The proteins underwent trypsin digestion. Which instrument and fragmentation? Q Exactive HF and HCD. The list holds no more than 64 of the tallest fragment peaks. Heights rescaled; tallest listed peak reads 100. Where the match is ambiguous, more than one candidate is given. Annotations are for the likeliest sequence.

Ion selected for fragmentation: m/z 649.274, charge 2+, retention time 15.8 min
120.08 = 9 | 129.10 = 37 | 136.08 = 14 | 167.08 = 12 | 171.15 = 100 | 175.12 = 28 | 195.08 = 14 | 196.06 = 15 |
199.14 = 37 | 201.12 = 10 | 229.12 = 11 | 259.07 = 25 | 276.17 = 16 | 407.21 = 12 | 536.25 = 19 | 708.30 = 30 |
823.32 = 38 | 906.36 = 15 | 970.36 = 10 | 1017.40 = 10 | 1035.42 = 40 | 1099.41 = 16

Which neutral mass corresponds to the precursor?
From (m/z − 1.00728) × 2 we get 1296.533 Da.

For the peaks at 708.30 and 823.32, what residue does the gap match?
The distance between the peaks is 115.02, which fits the residue mass of aspartate (D), 115.03.

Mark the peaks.
  175.12 y1
  276.17 y2
  407.21 y3
  536.25 y4
  708.30 y6
  823.32 y7
  970.36 y8
  199.14 b2
  906.36 y8-CH4SO
  171.15 a2
  201.12 VE-CO internal
  229.12 VE internal

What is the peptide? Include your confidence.
VVEM(ox)DGDEMTR (almost certain, 99%)

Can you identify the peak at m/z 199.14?
What appears at m/z 199.14 is b2, namely the first 2 residues (VV), charge 1+.